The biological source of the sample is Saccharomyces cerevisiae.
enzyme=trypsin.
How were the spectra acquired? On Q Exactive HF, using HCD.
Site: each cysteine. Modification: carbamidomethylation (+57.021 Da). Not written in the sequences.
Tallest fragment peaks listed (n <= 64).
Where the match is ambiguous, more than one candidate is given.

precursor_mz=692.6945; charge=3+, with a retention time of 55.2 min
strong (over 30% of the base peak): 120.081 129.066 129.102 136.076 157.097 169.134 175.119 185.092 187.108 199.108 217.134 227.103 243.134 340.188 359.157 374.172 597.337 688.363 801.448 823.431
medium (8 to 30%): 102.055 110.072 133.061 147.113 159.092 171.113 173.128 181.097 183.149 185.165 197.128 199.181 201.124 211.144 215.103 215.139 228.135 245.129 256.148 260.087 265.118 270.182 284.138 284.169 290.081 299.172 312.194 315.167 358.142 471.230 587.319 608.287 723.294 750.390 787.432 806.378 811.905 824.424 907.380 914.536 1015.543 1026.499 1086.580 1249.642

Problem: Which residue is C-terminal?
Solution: Lysine, written K.

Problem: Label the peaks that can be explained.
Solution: 120.081 = Imm-F, 136.076 = Imm-Y, 129.102 = a2, 157.097 = b2, 688.363 = y6, 374.172 = PFE internal, 110.072 = Imm-H, 787.432 = y7, 102.055 = Imm-E, 811.905 = y14++, 1086.580 = y10, 587.319 = y5, 284.169 = y2, 1015.543 = y9, 270.182 = b3, 1249.642 = y11, 147.113 = y1, 723.294 = PFEYAD internal

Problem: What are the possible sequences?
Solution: GVIPSPFEYADIVTTTTHK
Estimated confidence: 0.99